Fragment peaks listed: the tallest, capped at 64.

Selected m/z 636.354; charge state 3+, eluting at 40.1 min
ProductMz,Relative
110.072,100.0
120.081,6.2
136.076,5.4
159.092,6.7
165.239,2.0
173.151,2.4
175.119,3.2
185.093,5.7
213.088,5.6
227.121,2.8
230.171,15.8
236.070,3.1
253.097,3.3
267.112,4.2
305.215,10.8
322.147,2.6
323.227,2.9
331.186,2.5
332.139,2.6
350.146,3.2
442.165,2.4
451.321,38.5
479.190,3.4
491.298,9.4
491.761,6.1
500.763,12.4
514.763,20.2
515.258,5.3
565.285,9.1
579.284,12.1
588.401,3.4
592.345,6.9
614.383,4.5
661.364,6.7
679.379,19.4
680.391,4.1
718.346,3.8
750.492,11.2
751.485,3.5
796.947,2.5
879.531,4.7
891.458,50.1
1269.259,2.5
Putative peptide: [+304.2071]-WTSPDHELWK[+304.2071]
Probability: 0.99
Formula: C77[13C]14H133N17[15N]4O23; Calculated monoisotopic mass: 1906.0234 Da; Intensity explained: 74%; Bonds covered: 7 of 9; Organism: Mus musculus; Measured neutral mass: 1906.040 Da; Residues whose order the peaks leave open: P4-D5, L8-W9
Assigned peaks: 451.321 = y1 | 750.492 = y3 | 879.531 = y4 | 491.298 = b1 | 592.345 = b2 | 679.379 = b3 | 891.458 = b5 | 514.763 = b6^2 | 579.284 = b7^2 | 661.364 = b3-18 | 185.093 = internal SP | 213.088 = internal PD | 253.097 = internal DH | 267.112 = internal HE | 350.146 = internal PDH | 479.190 = internal PDHE | 110.072 = H immonium | 159.092 = W immonium | 305.215 = cleaved tag

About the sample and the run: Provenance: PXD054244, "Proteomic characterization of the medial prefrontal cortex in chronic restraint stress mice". Sample organism: Mus musculus. Experimental condition: material: medial prefrontal cortex. enzyme=trypsin. MS used: Orbitrap Fusion Lumos.